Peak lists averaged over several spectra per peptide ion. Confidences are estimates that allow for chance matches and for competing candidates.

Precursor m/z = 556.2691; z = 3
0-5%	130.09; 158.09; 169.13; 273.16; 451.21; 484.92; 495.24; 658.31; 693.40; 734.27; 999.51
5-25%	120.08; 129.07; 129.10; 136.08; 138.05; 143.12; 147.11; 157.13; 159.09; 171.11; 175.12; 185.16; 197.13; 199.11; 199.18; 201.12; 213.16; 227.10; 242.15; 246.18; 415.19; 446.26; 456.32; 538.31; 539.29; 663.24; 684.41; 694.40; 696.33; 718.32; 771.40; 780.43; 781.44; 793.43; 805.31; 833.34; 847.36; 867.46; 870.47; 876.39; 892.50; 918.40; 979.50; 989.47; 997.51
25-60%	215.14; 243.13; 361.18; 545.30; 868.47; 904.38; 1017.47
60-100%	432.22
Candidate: AVAFMM[+57.0215]DDALLAGER
Confidence: low
Alternatives: AVAFM[+57.0215]MDDALLAGER, very low
The doubt is over which residue is modified.
Labelled peaks (top candidate): y1 at 175.12 | y3 at 361.18 | y4 at 432.22 | y5 at 545.30 | y5²⁺ at 273.16 | b2 at 171.11 | b3 at 242.15 | y1-NH3 at 158.09 | y4-NH3 at 415.19 | a2 at 143.12 | imm(F) at 120.08

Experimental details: Sample: Escherichia coli. The technique used to fragment the peptides was HCD.